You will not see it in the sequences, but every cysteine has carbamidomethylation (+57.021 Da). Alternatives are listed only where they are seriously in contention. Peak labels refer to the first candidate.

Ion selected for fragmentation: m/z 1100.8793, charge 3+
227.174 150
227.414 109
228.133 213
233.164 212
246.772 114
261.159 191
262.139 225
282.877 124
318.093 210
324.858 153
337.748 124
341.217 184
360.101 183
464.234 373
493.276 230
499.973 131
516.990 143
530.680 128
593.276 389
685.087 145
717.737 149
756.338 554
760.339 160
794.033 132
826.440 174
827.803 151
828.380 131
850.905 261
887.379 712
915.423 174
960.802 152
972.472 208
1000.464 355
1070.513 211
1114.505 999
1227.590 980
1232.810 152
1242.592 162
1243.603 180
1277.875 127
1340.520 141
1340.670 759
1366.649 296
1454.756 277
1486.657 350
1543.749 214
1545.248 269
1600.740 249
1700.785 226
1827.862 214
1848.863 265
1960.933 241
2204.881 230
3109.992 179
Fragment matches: 262.139 [y2 +DK], 464.234 [y4 +TT], 593.276 [y5 +E], 756.338 [y6 +Y], 887.379 [y7 +M], 1000.464 [y8 +L], 1114.505 [y9 +N], 1227.590 [y10 +L], 1340.670 [y11 +I], 1543.749 [y26(2+)], 760.339 [b7], 1700.785 [b15], 850.905 [b15(2+)], 1960.933 [b17 +FI], 1827.862 [y15-17], 915.423 [b16-18(2+)], 972.472 [b17-17(2+)], 227.174 [int. II], 228.133 [int. LN], 233.164 [int. FI-28], 261.159 [int. FI], 318.093 [int. SDD], 341.217 [int. ILN], 360.101 [int. DED]
Peptide candidates:
* TLSDDVEIQRALDEDFIILNLMYETTDK [probable]
Error: +1.3 ppm | Explained intensity: 61% | Cleavages seen: 12 of 27 | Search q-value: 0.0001 | Taxon: Sparus aurata | Precursor neutral mass: 3299.616 Da | Stretches of unproven order: T1-L2, S3-E7, I8-D15, F16-I17, D27-K28

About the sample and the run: Taxon: Sparus aurata. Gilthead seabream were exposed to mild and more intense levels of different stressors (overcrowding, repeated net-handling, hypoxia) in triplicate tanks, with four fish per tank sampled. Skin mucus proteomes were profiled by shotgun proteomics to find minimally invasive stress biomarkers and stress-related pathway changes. Recorded for this sample: material: skin mucus; treatment: hypoxia. Protease used: trypsin. Mass spectrometer: Q Exactive.